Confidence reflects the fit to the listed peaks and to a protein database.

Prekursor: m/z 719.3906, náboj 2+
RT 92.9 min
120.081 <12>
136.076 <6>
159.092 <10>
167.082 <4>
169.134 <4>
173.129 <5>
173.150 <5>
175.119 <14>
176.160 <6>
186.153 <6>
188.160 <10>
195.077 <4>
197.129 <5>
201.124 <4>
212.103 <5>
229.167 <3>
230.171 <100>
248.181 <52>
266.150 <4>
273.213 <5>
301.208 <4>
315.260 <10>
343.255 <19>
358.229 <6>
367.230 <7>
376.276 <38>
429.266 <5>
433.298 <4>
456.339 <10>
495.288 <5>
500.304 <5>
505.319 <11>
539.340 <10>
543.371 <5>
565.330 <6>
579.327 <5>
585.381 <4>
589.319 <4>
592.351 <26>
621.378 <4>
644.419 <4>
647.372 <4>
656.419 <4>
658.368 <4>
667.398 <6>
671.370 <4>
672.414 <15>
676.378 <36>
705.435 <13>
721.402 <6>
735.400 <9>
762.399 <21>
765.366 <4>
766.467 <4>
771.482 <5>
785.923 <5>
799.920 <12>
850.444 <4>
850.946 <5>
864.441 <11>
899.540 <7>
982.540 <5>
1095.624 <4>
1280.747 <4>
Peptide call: (+229.16)-AGAAFDPVSFAR - high, 99%
Modifications: a TMT 6/10/11-plex tag on the N-terminus | Chemical formula: C63[13C]4H101N16[15N]O18 | Precursor mass error: +3.6 ppm | Intensity explained: 34% | Backbone bonds with an ion: 8 of 11 | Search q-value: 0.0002 | Residues the ladder does not order: V8-A11
Assignments:
120.081 <12> (imm. F)
136.076 <6> (n/a)
159.092 <10> (n/a)
167.082 <4> (n/a)
169.134 <4> (n/a)
173.129 <5> (n/a)
173.150 <5> (n/a)
175.119 <14> (y(1))
176.160 <6> (n/a)
186.153 <6> (n/a)
188.160 <10> (n/a)
195.077 <4> (n/a)
197.129 <5> (n/a)
201.124 <4> (n/a)
212.103 <5> (n/a)
229.167 <3> (n/a)
230.171 <100> (intact tag)
248.181 <52> (n/a)
266.150 <4> (n/a)
273.213 <5> (a(1))
301.208 <4> (b(1))
315.260 <10> (n/a)
343.255 <19> (n/a)
358.229 <6> (b(2))
367.230 <7> (n/a)
376.276 <38> (n/a)
429.266 <5> (b(3))
433.298 <4> (n/a)
456.339 <10> (n/a)
495.288 <5> (n/a)
500.304 <5> (b(4))
505.319 <11> (n/a)
539.340 <10> (n/a)
543.371 <5> (n/a)
565.330 <6> (n/a)
579.327 <5> (y(5))
585.381 <4> (n/a)
589.319 <4> (n/a)
592.351 <26> (n/a)
621.378 <4> (n/a)
644.419 <4> (n/a)
647.372 <4> (b(5))
656.419 <4> (n/a)
658.368 <4> (y(6)-H2O)
667.398 <6> (n/a)
671.370 <4> (n/a)
672.414 <15> (n/a)
676.378 <36> (y(6))
705.435 <13> (n/a)
721.402 <6> (n/a)
735.400 <9> (n/a)
762.399 <21> (b(6))
765.366 <4> (n/a)
766.467 <4> (n/a)
771.482 <5> (n/a)
785.923 <5> (n/a)
799.920 <12> (n/a)
850.444 <4> (n/a)
850.946 <5> (n/a)
864.441 <11> (n/a)
899.540 <7> (n/a)
982.540 <5> (n/a)
1095.624 <4> (n/a)
1280.747 <4> (n/a)

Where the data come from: Species of origin: Mus musculus. Recorded for this sample: material: spinal cord, Triton X-100 insoluble fraction; extract: 0.5% Triton X-100 insoluble fraction. Digestion protease: trypsin. Mass spectrometer: Orbitrap Fusion Lumos.